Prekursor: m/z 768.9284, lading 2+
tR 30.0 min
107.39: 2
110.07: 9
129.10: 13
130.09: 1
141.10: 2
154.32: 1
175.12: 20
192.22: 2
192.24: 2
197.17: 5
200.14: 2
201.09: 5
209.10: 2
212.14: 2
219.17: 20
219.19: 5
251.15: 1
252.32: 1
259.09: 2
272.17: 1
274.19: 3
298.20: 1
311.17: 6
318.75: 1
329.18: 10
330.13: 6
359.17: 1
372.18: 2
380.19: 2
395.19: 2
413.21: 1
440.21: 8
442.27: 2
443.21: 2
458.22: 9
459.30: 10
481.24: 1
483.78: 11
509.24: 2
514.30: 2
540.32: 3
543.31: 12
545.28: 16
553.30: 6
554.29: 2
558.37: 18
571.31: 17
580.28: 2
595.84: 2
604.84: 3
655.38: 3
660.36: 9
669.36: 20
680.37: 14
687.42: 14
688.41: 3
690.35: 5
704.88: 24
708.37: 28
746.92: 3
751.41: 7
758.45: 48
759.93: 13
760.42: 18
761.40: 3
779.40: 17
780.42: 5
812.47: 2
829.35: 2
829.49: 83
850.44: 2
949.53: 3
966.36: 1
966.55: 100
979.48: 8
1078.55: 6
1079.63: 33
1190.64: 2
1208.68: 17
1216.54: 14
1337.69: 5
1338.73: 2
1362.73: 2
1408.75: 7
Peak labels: 110.07: Imm-H; 175.12: y1; 200.14: b2; 201.09: AE internal; 209.10: HA internal; 251.15: LH internal; 259.09: EE internal; 274.19: y2; 311.17: b3-H2O; 329.18: b3; 330.13: AEE internal; 372.18: EEL internal; 380.19: ELH internal; 440.21: b4-H2O; 442.27: y3-NH3; 458.22: b4; 459.30: y3; 481.24: b9-H2O++; 483.78: y8++; 509.24: EELH internal; 540.32: y9++; 543.31: a5; 553.30: b5-H2O; 558.37: y4; 571.31: b5; 604.84: y10++; 660.36: y11-H2O++; 669.36: y11++; 680.37: a6; 687.42: y5; 690.35: b6-H2O; 704.88: y12++; 708.37: b6; 751.41: a7; 758.45: y6; 759.93: precursor-H2O++; 760.42: precursor-NH3++; 779.40: b7; 812.47: y7-NH3; 829.49: y7; 850.44: b8; 949.53: y8-NH3; 966.55: y8; 979.48: b9; 1078.55: b10; 1079.63: y9; 1208.68: y10; 1362.73: b12; 1408.75: y12
Hits:
1. KAEELHAAEVK(cam)VR | 90%
Modifications: carbamidomethylation on K11; Elemental formula: C66H113N21O21; Cleavages seen: 12 of 12; Precursor neutral mass: 1535.842 Da; Stretches of unproven order: none

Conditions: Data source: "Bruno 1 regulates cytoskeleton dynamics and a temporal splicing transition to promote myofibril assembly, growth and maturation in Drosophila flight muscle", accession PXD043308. The sample was taken from Drosophila melanogaster. Experimental condition: material: flight muscle. The sample was digested using trypsin. The fragmentation method was HCD, and the measurements were made on Q Exactive HF.